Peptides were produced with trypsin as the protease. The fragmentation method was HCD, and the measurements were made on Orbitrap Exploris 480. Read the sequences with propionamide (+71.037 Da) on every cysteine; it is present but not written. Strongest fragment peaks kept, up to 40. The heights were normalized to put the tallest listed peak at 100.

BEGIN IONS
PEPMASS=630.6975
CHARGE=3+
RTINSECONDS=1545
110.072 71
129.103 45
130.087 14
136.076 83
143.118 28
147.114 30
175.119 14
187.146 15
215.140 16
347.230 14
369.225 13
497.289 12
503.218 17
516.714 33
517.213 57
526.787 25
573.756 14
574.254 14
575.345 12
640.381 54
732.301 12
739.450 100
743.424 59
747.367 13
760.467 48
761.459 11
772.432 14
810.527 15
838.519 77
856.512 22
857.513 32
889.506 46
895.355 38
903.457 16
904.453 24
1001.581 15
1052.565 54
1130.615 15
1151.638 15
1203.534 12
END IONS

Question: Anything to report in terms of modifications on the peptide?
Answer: No, none.

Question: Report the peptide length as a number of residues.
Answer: It contains 17 residues.

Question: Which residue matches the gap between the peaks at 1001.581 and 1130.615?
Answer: Subtraction gives 129.034, which matches the residue mass of glutamate (E) (129.043).

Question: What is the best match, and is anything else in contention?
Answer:
  VIRDGVVVYEGKLDSLK 99%

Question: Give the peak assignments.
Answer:
ion	m/z
b7	739.450
imm Y	136.076
b8	838.519
y9	1052.565
b6	640.381
y7	760.467
y8	889.506
y1-H2O	129.103
y1	147.114
y9++	526.787
a8	810.527
b9	1001.581
b10	1130.615
y10	1151.638
y3	347.230
b14++	772.432
y1-NH3	130.087
y5	575.345

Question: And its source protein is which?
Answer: Translation initiation factor IF-2 (infB, A0A1M6B4N7, Desulfofundulus thermosubterraneus), residues 791 to 807.

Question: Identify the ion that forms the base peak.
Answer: That peak, m/z 739.450, is b7: the first 7 residues (VIRDGVV), charge 1+.

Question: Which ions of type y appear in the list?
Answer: y1, y3, y5, y7, y8, y9 and y10.